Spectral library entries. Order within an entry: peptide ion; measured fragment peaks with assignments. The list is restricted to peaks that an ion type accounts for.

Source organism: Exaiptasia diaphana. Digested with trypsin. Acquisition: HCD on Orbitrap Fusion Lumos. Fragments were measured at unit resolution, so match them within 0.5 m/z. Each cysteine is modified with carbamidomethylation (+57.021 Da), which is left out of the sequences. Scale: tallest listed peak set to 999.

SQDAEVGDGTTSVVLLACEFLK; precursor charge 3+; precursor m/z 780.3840
120.2 : 493 (Imm-F)
129.2 : 426 (y1-H2O)
147.1 : 302 (y1)
216.1 : 327 (b2)
260.2 : 223 (y2)
331.2 : 234 (b3)
402.3 : 170 (b4)
407.4 : 211 (y3)
513.2 : 172 (b5-H2O)
531.2 : 255 (b5 or b11++)
536.4 : 238 (y4)
615.5 : 311 (b13-H2O++)
630.4 : 343 (b6)
696.4 : 493 (y5)
697.4 : 247 (y5 M+1)
767.4 : 999 (y6)
768.4 : 575 (y6 M+1)
802.4 : 199 (b8)
880.5 : 855 (y7)
881.5 : 470 (y7 M+1)
942.4 : 172 (b10-H2O)
993.6 : 618 (y8)
994.6 : 470 (y8 M+1)
1092.7 : 462 (y9)
1093.6 : 394 (y9 M+1)
1130.5 : 227 (b12-H2O)
Conf.: 99%

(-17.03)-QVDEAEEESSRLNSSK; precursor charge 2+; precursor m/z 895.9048
129.1 : 283 (y1-H2O)
147.2 : 294 (y1)
183.1 : 239 (a2)
211.1 : 191 (b2)
216.2 : 76 (y2-H2O)
217.2 : 79 (y2-NH3)
234.2 : 274 (y2)
298.2 : 90 (a3)
308.2 : 70 (b3-H2O)
321.3 : 277 (y3)
326.2 : 651 (b3)
427.3 : 221 (a4)
435.3 : 205 (y4)
437.2 : 202 (b4-H2O)
455.2 : 816 (b4)
456.2 : 128 (b4 M+1)
504.5 : 83 (y9++)
508.3 : 153 (b5-H2O)
526.3 : 472 (b5)
527.2 : 84 (b5 M+1)
548.4 : 151 (y5)
569.0 : 260 (y10++)
633.5 : 250 (y11++)
655.3 : 182 (b6)
656.3 : 70 (b6 M+1)
669.0 : 333 (y12++)
687.5 : 76 (y6-NH3)
704.5 : 141 (y6)
733.6 : 366 (y13++)
766.4 : 78 (b7-H2O)
774.5 : 113 (y7-NH3)
790.8 : 153 (y14++)
791.5 : 336 (y7)
792.5 : 100 (y7 M+1)
860.6 : 92 (y8-H2O)
861.5 : 188 (y8-NH3)
862.5 : 90 (y8-NH3 M+1)
878.5 : 887 (y8)
879.5 : 299 (y8 M+1)
887.2 : 587 (precursor-H2O++)
989.6 : 146 (y9-H2O)
990.6 : 261 (y9-NH3)
991.6 : 75 (y9-NH3 M+1)
1007.6 : 768 (y9)
1008.6 : 406 (y9 M+1)
1118.6 : 248 (y10-H2O)
1119.6 : 309 (y10-NH3)
1120.6 : 130 (y10-NH3 M+1)
1136.6 : 999 (y10)
1137.6 : 521 (y10 M+1)
1243.6 : 187 (b11)
1244.6 : 70 (b11 M+1)
1247.6 : 213 (y11-H2O)
1265.7 : 677 (y11)
1266.7 : 355 (y11 M+1)
1319.7 : 105 (y12-NH3)
1336.7 : 308 (y12)
1337.8 : 172 (y12 M+1)
1356.6 : 80 (b12)
1470.8 : 108 (b13)
1471.7 : 74 (b13 M+1)
Conf.: 99%

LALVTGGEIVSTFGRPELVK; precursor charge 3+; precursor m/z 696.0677
120.1 : 256 (Imm-F)
129.1 : 202 (y1-H2O)
147.2 : 142 (y1)
157.2 : 194 (a2)
167.1 : 76 (b2-H2O)
185.1 : 609 (b2)
298.2 : 277 (b3)
397.2 : 93 (b4)
585.4 : 80 (y5)
673.6 : 91 (y12++ or b14++)
766.7 : 132 (y14++)
795.1 : 344 (y15++)
798.5 : 97 (y7)
845.6 : 999 (y16++)
895.3 : 351 (y17++)
945.6 : 131 (y8)
946.7 : 85 (y8 M+1)
951.8 : 119 (y18++)
987.4 : 96 (y19++)
1046.7 : 126 (y9)
1133.7 : 418 (y10)
1134.7 : 212 (y10 M+1)
1232.7 : 250 (y11)
1233.7 : 137 (y11 M+1)
Conf.: 99%